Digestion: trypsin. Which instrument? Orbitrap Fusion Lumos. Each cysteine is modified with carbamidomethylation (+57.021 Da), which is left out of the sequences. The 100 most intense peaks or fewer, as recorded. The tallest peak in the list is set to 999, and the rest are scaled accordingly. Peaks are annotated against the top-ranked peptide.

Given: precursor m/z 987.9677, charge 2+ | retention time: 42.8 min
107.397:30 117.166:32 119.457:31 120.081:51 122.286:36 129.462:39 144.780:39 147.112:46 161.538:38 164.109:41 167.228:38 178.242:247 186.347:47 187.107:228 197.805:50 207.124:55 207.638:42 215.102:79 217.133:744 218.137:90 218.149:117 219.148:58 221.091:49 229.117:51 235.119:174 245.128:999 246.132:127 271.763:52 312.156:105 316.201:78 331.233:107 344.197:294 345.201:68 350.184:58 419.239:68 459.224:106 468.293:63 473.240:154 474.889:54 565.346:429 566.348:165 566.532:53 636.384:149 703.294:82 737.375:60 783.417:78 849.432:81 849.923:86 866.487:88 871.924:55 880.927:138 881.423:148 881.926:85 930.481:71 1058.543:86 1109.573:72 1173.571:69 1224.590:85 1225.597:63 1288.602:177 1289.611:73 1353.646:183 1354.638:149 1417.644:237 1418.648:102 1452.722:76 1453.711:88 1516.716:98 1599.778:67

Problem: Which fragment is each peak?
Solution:
ion	m/z
immonium F	120.081
y1	147.112
a2	187.107
b2	215.102
y2	218.149
b3	312.156
y3	331.233
VPF internal	344.197
VPF internal M+1	345.201
APHI internal	419.239
b4	459.224
y4	468.293
PFVE internal	473.240
y5	565.346
y5 M+1	566.348
y6	636.384
PFVEN[Deamidated]D internal	703.294
y7	783.417
y8-CH4SO	866.487
y15-H2O++	871.924
y15++	880.927
y15++ M+1	881.423
y15++ M+2	881.926
y8	930.481
y9	1058.543
y10-CH4SO	1109.573
y10	1173.571
y11	1288.602
y11 M+1	1289.611
y12-CH4SO	1353.646
y12-CH4SO M+1	1354.638
y12	1417.644
y12 M+1	1418.648
y13	1516.716
y14-CH4SO	1599.778

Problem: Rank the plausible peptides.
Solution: DVPFVEN[Deamidated]DQFM[Oxidation]APHIAK (very strong, 99%)

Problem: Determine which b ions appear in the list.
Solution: b2, b3 and b4.

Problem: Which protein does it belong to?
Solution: Histidine ammonia-lyase (hutH, A0A3R7XML0), residues 468 to 484.

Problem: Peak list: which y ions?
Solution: y1, y2, y3, y4, y5, y6, y7, y8, y9, y10, y11, y12, y13 and y15.